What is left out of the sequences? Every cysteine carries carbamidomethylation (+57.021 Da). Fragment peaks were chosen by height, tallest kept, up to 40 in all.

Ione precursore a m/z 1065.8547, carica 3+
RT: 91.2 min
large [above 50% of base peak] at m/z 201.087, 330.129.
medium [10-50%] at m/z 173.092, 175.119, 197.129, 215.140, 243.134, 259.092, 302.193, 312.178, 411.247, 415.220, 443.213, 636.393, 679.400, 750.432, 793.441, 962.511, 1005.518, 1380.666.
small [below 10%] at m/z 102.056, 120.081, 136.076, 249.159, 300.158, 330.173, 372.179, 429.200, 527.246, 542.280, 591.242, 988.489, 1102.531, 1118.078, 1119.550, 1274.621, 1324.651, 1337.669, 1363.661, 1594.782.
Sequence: AEEIVNSLGSDAM[Oxidation]LLQQFNNPDNPK[Carbamyl]VHR
Match confidence: 40%
Ions assigned: 102.06: imm. E; 120.08: imm. F; 173.09: a2+; 175.12: y1+; 201.09: b2+; 215.14: internal EI-CO; 243.13: internal EI; 259.09: internal EE; 312.18: y2+; 330.13: b3+; 372.18: internal EEI; 411.25: y3+; 415.22: a4+; 443.21: b4+; 542.28: b5+; 679.40: y5+; 793.44: y6+; 988.49: y8-NH3+; 1005.52: y8+; 1102.53: y9-NH3+; 1119.55: y9+; 1363.66: y11-NH3+; 1380.67: y11+

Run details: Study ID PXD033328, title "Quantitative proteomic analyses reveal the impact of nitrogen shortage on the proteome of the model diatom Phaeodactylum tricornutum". The material is from Phaeodactylum tricornutum. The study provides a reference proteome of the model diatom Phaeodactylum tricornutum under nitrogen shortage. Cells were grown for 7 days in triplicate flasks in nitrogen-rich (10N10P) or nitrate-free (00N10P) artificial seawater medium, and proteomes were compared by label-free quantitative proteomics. Conditions of this sample: strain: Pt1 CCMP2561; material: cells; time: 7 days. Cleaved with trypsin. Run on Q Exactive HF, fragmented with HCD.